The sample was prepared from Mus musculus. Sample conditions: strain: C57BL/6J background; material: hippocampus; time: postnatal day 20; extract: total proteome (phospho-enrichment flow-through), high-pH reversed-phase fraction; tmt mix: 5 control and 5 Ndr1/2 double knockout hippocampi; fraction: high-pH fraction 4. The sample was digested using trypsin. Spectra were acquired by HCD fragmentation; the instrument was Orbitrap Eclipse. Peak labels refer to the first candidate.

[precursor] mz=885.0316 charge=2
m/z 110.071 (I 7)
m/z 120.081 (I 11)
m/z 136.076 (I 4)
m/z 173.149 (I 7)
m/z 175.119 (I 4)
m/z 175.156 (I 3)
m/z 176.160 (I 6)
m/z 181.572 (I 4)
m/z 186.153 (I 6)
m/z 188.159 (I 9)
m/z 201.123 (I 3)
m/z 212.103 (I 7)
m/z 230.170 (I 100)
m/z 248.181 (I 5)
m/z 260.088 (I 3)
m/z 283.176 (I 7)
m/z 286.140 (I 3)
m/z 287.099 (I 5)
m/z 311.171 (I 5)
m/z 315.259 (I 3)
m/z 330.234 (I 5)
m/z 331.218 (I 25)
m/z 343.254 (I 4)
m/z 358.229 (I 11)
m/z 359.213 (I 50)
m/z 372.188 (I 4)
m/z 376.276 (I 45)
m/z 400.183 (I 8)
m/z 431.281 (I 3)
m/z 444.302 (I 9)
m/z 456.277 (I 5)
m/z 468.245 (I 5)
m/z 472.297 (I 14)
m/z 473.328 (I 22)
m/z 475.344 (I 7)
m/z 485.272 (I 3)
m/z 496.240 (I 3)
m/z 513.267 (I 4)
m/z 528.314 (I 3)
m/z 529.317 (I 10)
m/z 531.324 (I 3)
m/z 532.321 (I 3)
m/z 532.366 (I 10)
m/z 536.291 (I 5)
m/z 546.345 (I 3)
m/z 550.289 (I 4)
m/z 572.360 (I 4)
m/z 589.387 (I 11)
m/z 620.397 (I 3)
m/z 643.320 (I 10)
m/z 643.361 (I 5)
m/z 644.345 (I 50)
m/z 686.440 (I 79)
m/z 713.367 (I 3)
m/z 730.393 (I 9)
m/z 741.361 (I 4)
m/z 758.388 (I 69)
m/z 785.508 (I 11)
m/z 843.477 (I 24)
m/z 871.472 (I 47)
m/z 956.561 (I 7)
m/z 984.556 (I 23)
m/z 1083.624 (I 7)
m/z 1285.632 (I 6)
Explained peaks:
- y_1 +K[TMT6plex], 376.276
- y_2 +V, 475.344
- y_3 +G, 532.366
- y_4 +G, 589.387
- y_5 +P, 686.440
- y_6 +V, 785.508
- b_1 +[TMT6plex]-Q[Deamidated], 359.213
- b_2 +I, 472.297
- b_3 +G, 529.317
- b_4 +D, 644.345
- b_5 +N, 758.388
- b_6 +L, 871.472
- b_7 +I, 984.556
- b_8 +V, 1083.624
- y_4-17, 572.360
- b_5-17, 741.361
- a_1, 331.218
- a_2, 444.302
- a_5, 730.393
- a_6, 843.477
- a_7, 956.561
- internal PGG, 212.103
- internal IGD, 286.140
- internal GDN, 287.099
- internal VPGG, 311.171
- internal IGDN, 400.183
- intact tag, 230.170
Assignment: [TMT6plex]-Q[Deamidated]IGDNLIVPGGVK[TMT6plex]
Est. probability: 99%
Also possible: -
Modifications: a TMT 6/10/11-plex tag on the N-terminus, deamidation on Q1 and a TMT 6/10/11-plex tag on K13
Calculated monoisotopic mass: 1768.0500 Da
Precursor mass error: -0.8 ppm
Bonds covered: 12 of 12
From protein: Dihydropyrimidinase-related protein 3 (Dpysl3, Q62188)
Organism: Mus musculus
Observed mass: 1768.049 Da
Order not fixed by the main ion series: none